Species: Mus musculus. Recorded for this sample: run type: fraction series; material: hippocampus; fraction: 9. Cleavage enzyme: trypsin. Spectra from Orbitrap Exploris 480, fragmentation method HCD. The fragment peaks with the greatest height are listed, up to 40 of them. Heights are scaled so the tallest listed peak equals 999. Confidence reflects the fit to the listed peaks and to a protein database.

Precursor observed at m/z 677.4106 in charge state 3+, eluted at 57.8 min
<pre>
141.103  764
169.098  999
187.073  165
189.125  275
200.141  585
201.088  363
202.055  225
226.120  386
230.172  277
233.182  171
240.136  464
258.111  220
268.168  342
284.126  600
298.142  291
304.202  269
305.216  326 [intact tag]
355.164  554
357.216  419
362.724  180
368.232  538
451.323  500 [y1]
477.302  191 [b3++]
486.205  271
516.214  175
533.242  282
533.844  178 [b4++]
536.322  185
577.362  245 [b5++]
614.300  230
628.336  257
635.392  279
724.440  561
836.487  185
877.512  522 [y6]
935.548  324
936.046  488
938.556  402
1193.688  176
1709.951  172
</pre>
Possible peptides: {"[+304.2071]-SK[+304.2071]ELSPGSGQK[+304.2071]": 0.90}
Error: +5.4 ppm
Share of listed intensity explained: 14%
Protein: Rho GTPase-activating protein 44 (Arhgap44, Q5SSM3)
Species: Mus musculus
Residues the ladder does not order: S1-E3, P6-Q10